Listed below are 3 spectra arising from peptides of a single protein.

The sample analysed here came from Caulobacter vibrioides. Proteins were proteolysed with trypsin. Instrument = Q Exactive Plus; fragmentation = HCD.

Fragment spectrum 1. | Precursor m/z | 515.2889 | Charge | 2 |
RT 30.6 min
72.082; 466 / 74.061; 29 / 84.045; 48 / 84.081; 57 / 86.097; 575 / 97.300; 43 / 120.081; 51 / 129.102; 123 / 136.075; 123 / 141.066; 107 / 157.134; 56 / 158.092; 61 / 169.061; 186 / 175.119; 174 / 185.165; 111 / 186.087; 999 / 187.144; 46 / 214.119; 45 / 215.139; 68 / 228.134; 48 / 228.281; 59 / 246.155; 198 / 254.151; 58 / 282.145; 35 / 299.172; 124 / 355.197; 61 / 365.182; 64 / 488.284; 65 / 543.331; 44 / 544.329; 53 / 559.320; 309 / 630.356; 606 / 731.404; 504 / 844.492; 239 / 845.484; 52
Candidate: ANLTAALEAR 99%
Peaks accounted for: 74.061 [Imm-T] | 84.045 [Imm-E-H2O] | 86.097 [Imm-L/I] | 158.092 [a2+] | 169.061 [b2-NH3+] | 175.119 [y1+] | 186.087 [b2+] | 187.144 [internal-LT-CO] | 215.139 [internal-LT] | 228.134 [internal-NL] | 246.155 [y2+] | 282.145 [b3-NH3+] | 299.172 [b3+] | 488.284 [y4+] | 559.320 [y5+] | 630.356 [y6+] | 731.404 [y7+] | 844.492 [y8+]

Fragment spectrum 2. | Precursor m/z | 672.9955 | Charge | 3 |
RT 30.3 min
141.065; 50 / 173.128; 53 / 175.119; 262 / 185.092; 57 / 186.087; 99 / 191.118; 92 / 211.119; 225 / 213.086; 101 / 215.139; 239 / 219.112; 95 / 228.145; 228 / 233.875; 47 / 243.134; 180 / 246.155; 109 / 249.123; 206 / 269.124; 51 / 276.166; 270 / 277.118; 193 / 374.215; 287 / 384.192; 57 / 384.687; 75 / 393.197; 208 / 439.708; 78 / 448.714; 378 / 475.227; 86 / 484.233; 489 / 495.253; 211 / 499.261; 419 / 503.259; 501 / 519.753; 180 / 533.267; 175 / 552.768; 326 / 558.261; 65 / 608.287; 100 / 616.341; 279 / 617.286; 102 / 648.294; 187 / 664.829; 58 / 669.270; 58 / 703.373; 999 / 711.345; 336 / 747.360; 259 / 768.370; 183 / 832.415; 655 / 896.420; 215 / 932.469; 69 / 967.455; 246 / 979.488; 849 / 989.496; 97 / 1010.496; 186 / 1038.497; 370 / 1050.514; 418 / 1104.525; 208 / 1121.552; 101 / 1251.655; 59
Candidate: ARPSSPDGQAAFESIEQAR 99%
Peaks accounted for: 175.119 [y1+] | 185.092 [internal-PS] | 186.087 [internal-GQ] | 191.118 [internal-AF-CO] | 211.119 [b2-NH3+] | 213.086 [internal-PD] | 215.139 [internal-IE-CO] | 219.112 [internal-AF] | 228.145 [b2+] | 243.134 [internal-IE] | 246.155 [y2+] | 249.123 [internal-FE-CO] | 277.118 [internal-FE] | 374.215 [y3+] | 384.687 [b8++] | 439.708 [b9-H2O++] | 448.714 [b9++] | 475.227 [b10-H2O++] | 484.233 [b10++] | 499.261 [b5+] | 503.259 [y4+] | 519.753 [b11++] | 552.768 [y10-NH3++] | 616.341 [y5+] | 703.373 [y6+] | 711.345 [b7+] | 768.370 [b8+] | 832.415 [y7+] | 896.420 [b9+] | 967.455 [b10+] | 979.488 [y8+] | 1010.496 [a11+] | 1038.497 [b11+] | 1050.514 [y9+] | 1104.525 [y10-NH3+] | 1121.552 [y10+]

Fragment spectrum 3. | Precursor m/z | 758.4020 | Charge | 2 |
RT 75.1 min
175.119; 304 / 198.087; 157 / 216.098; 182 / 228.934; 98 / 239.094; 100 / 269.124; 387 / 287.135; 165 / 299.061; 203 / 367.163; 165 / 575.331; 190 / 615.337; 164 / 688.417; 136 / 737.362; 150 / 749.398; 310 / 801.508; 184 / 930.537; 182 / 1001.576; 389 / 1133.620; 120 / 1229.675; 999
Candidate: QSAPMAEILGLMVR 99%
Peaks accounted for: 175.119 [y1+] | 198.087 [b2-H2O+] | 216.098 [b2+] | 269.124 [b3-H2O+] | 287.135 [b3+] | 367.163 [b4-NH3+] | 575.331 [y5+] | 615.337 [y11++] | 688.417 [y6+] | 749.398 [prec-H2O++] | 801.508 [y7+] | 930.537 [y8+] | 1001.576 [y9+] | 1229.675 [y11+]

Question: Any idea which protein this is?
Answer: Cobaltochelatase subunit CobT (CCNA_00708, A0A0H3C7M1).

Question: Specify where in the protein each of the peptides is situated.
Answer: ARPSSPDGQAAFESIEQAR (84-102), ANLTAALEAR (116-125), QSAPMAEILGLMVR (140-153).

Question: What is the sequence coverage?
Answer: 43/642 residues (7%).